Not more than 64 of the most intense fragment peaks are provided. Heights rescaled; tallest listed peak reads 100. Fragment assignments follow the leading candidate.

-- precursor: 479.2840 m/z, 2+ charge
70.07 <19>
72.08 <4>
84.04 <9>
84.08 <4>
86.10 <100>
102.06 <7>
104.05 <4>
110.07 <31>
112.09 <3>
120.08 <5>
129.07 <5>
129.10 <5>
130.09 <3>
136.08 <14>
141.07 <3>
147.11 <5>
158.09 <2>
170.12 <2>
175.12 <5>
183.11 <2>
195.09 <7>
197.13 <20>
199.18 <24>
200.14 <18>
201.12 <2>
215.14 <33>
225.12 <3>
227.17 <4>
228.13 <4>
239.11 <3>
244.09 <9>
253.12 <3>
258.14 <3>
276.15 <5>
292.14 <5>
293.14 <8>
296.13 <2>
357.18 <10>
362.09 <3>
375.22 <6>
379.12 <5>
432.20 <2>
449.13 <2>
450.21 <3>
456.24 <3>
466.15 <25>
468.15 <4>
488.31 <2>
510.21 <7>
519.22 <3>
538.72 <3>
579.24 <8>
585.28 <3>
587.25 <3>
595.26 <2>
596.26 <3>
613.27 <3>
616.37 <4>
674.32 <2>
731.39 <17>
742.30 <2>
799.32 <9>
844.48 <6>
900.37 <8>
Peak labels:
* 147.11 = y1
* 276.15 = y2
* 375.22 = y3
* 488.31 = y4
* 616.37 = y5
* 731.39 = y6
* 844.48 = y7
* 227.17 = b2
* 129.10 = y1-H2O
* 130.09 = y1-NH3
* 258.14 = y2-H2O
* 199.18 = a2
* 357.18 = int. LDQ
* 456.24 = int. DQIV
* 72.08 = Imm-V
* 84.04 = Imm-E-H2O
* 84.08 = Imm-K-NH3
* 86.10 = Imm-L/I
* 102.06 = Imm-E
Peptide matches:
1) LLDQIVEK, very strong
Modifications: none | Calculated mass: 956.5542 Da | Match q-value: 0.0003 | Species: Mus musculus

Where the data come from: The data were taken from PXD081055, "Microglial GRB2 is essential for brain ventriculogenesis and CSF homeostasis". Sample: Mus musculus. Whole brain lysed in RIPA, reduced, alkylated, chloroform/methanol precipitated, LysC/trypsin digested, C18 desalted; nanoLC (nanoACQUITY C18, 180 min gradient) on Q Exactive Plus, data-dependent top-20 HCD, label-free quantification. Recorded for this sample: material: whole brain; genotype: wild type (Grb2 fl/fl control). The protein sample was treated with trypsin for digestion. Run on Q Exactive Plus, fragmented with HCD.